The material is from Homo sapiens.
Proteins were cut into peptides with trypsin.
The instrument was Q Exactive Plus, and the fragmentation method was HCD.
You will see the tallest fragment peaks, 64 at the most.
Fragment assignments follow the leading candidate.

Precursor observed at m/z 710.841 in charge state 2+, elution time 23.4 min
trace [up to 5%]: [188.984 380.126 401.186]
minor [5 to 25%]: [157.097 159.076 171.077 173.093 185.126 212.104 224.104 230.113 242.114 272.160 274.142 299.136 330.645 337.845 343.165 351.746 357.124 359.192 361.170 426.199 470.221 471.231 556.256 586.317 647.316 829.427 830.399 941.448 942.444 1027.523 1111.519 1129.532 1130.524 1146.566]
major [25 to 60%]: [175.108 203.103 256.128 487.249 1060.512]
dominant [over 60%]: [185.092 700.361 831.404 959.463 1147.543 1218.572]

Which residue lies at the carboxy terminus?
Arginine, written R.

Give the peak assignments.
- y1, 185.13
- y2, 272.16
- y3, 359.19
- y4, 487.25
- y5, 586.32
- y6, 700.36
- y7, 831.40
- y8, 959.46
- y9, 1060.51
- y10, 1147.54
- y11, 1218.57
- b2, 203.10
- b3, 274.14
- b4, 361.17
- y4-17, 470.22
- y8-18, 941.45
- y8-17, 942.44
- y8-18^2, 471.23
- y10-18, 1129.53
- y10-17, 1130.52
- b2-18, 185.09
- b3-18, 256.13
- b4-18, 343.17
- a2, 175.11
- int(AS), 159.08
- int(TA), 173.09
- int(TQ-18), 212.10
- int(TQ), 230.11

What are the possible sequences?
TTASTQMNVQSSR(+10.01)
Confidence in the match: very high

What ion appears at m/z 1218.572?
The ion observed at m/z 1218.572 is y11. It represents the last 11 residues (ASTQMNVQSSR), charge 1+.

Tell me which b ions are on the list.
b2, b3 and b4.

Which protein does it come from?
Kinesin-like protein KIF21A (KIF21A, Q7Z4S6), residues 213 to 225 (shared; other genes: 1).